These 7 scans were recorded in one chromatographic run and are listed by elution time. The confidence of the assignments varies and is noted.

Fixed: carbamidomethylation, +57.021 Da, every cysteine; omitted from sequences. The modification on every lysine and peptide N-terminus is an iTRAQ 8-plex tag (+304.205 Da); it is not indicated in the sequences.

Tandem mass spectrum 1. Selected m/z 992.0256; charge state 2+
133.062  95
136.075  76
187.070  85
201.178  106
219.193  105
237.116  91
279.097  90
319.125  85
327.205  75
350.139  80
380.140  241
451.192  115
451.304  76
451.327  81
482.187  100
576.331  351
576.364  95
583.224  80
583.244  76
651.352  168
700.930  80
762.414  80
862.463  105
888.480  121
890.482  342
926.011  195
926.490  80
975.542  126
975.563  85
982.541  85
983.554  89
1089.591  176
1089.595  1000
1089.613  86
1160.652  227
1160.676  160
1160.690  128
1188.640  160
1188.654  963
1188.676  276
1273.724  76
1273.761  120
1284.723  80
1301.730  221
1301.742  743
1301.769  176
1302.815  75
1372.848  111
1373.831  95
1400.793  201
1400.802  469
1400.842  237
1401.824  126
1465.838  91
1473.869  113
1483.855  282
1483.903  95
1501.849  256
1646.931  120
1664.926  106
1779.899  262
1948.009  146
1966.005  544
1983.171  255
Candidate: no peptide assigned

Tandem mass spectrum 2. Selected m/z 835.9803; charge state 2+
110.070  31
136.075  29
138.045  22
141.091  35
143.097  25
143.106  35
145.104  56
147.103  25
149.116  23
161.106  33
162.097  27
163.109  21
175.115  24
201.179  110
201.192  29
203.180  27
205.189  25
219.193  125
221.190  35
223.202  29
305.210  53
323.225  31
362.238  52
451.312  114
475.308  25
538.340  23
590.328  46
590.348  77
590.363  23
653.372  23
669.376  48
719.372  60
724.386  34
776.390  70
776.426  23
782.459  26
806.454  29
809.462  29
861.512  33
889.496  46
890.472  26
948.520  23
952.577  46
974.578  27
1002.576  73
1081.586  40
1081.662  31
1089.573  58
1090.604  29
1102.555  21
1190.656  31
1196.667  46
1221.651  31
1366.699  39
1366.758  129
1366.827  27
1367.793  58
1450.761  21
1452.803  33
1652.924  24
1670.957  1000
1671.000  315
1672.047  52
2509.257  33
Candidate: GLDEGLLSMK
How sure: good
Precursor mass error: -4.4 ppm
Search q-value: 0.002
Assignments:
110.070  31 (n/a)
136.075  29 (n/a)
138.045  22 (n/a)
141.091  35 (n/a)
143.097  25 (n/a)
143.106  35 (n/a)
145.104  56 (n/a)
147.103  25 (n/a)
149.116  23 (n/a)
161.106  33 (n/a)
162.097  27 (n/a)
163.109  21 (n/a)
175.115  24 (n/a)
201.179  110 (n/a)
201.192  29 (n/a)
203.180  27 (n/a)
205.189  25 (n/a)
219.193  125 (n/a)
221.190  35 (n/a)
223.202  29 (n/a)
305.210  53 (n/a)
323.225  31 (n/a)
362.238  52 (b1)
451.312  114 (y1)
475.308  25 (n/a)
538.340  23 (n/a)
590.328  46 (n/a)
590.348  77 (b3)
590.363  23 (n/a)
653.372  23 (n/a)
669.376  48 (n/a)
719.372  60 (n/a)
724.386  34 (n/a)
776.390  70 (n/a)
776.426  23 (n/a)
782.459  26 (y4)
806.454  29 (n/a)
809.462  29 (n/a)
861.512  33 (n/a)
889.496  46 (b6)
890.472  26 (n/a)
948.520  23 (n/a)
952.577  46 (y6)
974.578  27 (a7)
1002.576  73 (b7)
1081.586  40 (n/a)
1081.662  31 (n/a)
1089.573  58 (n/a)
1090.604  29 (n/a)
1102.555  21 (n/a)
1190.656  31 (n/a)
1196.667  46 (y8)
1221.651  31 (n/a)
1366.699  39 (n/a)
1366.758  129 (n/a)
1366.827  27 (n/a)
1367.793  58 (n/a)
1450.761  21 (n/a)
1452.803  33 (n/a)
1652.924  24 (n/a)
1670.957  1000 (p)
1671.000  315 (n/a)
1672.047  52 (n/a)
2509.257  33 (n/a)

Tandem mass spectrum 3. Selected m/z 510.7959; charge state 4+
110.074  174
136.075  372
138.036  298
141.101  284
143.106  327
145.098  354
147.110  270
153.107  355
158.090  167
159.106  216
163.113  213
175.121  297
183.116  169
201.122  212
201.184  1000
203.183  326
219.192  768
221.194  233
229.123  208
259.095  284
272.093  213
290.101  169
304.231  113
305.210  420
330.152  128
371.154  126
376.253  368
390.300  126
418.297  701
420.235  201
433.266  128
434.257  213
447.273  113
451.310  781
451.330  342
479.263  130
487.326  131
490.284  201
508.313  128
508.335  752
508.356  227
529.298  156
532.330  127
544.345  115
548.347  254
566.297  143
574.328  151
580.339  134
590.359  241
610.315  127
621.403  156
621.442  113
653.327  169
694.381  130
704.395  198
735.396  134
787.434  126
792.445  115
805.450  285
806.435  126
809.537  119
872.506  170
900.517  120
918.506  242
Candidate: not identified

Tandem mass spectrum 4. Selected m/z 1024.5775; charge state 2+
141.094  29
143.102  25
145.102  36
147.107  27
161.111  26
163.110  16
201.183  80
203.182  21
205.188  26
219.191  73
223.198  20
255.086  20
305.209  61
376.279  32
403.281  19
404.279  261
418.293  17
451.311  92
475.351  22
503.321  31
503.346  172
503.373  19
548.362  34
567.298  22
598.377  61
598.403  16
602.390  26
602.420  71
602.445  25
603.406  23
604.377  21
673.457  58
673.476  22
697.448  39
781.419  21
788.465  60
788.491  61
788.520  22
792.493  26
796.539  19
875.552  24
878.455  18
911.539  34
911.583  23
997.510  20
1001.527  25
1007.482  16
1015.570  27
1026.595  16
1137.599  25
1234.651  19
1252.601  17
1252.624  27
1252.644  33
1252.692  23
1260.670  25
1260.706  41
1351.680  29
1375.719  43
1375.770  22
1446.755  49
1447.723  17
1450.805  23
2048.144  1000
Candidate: no reliable match

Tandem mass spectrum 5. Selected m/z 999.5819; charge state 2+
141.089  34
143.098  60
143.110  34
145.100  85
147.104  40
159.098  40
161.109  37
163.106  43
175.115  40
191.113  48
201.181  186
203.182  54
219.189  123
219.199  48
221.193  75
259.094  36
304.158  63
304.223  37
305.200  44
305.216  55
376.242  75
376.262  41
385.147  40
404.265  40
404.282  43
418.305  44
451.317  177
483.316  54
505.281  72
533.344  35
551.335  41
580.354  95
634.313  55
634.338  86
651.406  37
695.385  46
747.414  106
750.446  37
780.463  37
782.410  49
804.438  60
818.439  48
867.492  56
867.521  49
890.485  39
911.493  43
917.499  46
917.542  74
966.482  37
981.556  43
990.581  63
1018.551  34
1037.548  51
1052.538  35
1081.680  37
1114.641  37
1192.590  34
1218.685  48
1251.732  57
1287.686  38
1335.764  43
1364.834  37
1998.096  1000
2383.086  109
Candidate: AEELGLTLSSIEK
How sure: firm
Precursor mass error: -0.7 ppm
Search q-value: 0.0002
Assignments:
141.089  34 (n/a)
143.098  60 (n/a)
143.110  34 (n/a)
145.100  85 (n/a)
147.104  40 (n/a)
159.098  40 (n/a)
161.109  37 (n/a)
163.106  43 (n/a)
175.115  40 (n/a)
191.113  48 (n/a)
201.181  186 (n/a)
203.182  54 (n/a)
219.189  123 (n/a)
219.199  48 (n/a)
221.193  75 (n/a)
259.094  36 (n/a)
304.158  63 (n/a)
304.223  37 (n/a)
305.200  44 (n/a)
305.216  55 (n/a)
376.242  75 (n/a)
376.262  41 (n/a)
385.147  40 (n/a)
404.265  40 (n/a)
404.282  43 (n/a)
418.305  44 (n/a)
451.317  177 (y1)
483.316  54 (n/a)
505.281  72 (n/a)
533.344  35 (n/a)
551.335  41 (n/a)
580.354  95 (y2)
634.313  55 (n/a)
634.338  86 (b3)
651.406  37 (n/a)
695.385  46 (n/a)
747.414  106 (b4)
750.446  37 (n/a)
780.463  37 (y4)
782.410  49 (n/a)
804.438  60 (b5)
818.439  48 (n/a)
867.492  56 (n/a)
867.521  49 (y5)
890.485  39 (n/a)
911.493  43 (n/a)
917.499  46 (n/a)
917.542  74 (b6)
966.482  37 (n/a)
981.556  43 (n/a)
990.581  63 (p-H2O^2)
1018.551  34 (n/a)
1037.548  51 (n/a)
1052.538  35 (n/a)
1081.680  37 (n/a)
1114.641  37 (n/a)
1192.590  34 (n/a)
1218.685  48 (b9)
1251.732  57 (y9)
1287.686  38 (b10-H2O)
1335.764  43 (n/a)
1364.834  37 (y10)
1998.096  1000 (n/a)
2383.086  109 (n/a)

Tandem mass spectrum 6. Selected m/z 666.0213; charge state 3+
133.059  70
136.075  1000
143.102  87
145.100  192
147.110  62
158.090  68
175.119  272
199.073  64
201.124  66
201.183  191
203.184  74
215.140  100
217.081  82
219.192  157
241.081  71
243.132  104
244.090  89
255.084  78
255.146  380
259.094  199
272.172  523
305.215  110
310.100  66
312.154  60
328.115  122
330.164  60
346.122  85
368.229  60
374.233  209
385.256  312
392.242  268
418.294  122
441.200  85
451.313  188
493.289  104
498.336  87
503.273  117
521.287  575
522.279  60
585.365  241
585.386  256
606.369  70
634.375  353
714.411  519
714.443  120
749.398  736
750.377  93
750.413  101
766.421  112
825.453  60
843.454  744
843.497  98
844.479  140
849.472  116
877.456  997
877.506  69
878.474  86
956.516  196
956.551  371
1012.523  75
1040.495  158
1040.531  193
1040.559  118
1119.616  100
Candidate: unknown

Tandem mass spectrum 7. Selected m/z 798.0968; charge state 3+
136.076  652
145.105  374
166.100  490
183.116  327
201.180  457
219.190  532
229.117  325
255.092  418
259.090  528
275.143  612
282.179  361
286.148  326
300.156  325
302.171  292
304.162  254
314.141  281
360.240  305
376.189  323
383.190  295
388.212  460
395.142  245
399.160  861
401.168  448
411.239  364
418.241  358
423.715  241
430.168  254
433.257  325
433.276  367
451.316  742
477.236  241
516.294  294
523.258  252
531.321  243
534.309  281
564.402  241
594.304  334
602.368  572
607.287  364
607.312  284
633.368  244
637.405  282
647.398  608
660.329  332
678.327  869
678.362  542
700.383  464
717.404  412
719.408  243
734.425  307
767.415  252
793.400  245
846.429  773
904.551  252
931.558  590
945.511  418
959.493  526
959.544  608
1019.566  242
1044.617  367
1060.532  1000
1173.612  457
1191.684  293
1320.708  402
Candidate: CHIMLLFGTVM(+15.99)FGNK
How sure: speculative
Assignments:
136.076  652 (n/a)
145.105  374 (n/a)
166.100  490 (n/a)
183.116  327 (n/a)
201.180  457 (n/a)
219.190  532 (n/a)
229.117  325 (n/a)
255.092  418 (n/a)
259.090  528 (n/a)
275.143  612 (n/a)
282.179  361 (n/a)
286.148  326 (n/a)
300.156  325 (n/a)
302.171  292 (n/a)
304.162  254 (n/a)
314.141  281 (n/a)
360.240  305 (n/a)
376.189  323 (n/a)
383.190  295 (n/a)
388.212  460 (n/a)
395.142  245 (n/a)
399.160  861 (n/a)
401.168  448 (n/a)
411.239  364 (n/a)
418.241  358 (n/a)
423.715  241 (b4^2)
430.168  254 (n/a)
433.257  325 (n/a)
433.276  367 (n/a)
451.316  742 (y1)
477.236  241 (n/a)
516.294  294 (n/a)
523.258  252 (n/a)
531.321  243 (n/a)
534.309  281 (n/a)
564.402  241 (n/a)
594.304  334 (n/a)
602.368  572 (n/a)
607.287  364 (n/a)
607.312  284 (n/a)
633.368  244 (n/a)
637.405  282 (n/a)
647.398  608 (n/a)
660.329  332 (n/a)
678.327  869 (n/a)
678.362  542 (n/a)
700.383  464 (n/a)
717.404  412 (y10^2)
719.408  243 (n/a)
734.425  307 (n/a)
767.415  252 (n/a)
793.400  245 (n/a)
846.429  773 (b4)
904.551  252 (n/a)
931.558  590 (n/a)
945.511  418 (n/a)
959.493  526 (b5)
959.544  608 (n/a)
1019.566  242 (n/a)
1044.617  367 (n/a)
1060.532  1000 (n/a)
1173.612  457 (y8)
1191.684  293 (n/a)
1320.708  402 (y9)

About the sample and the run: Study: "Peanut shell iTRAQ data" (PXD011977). The origin of the sample is Arachis hypogaea. The sample: run type: fraction series; material: shell; extract: high-pH reversed-phase peptide fraction; itraq channels: mixed treatment conditions. Enzymatic digestion was performed using trypsin. Data were collected on TripleTOF 5600.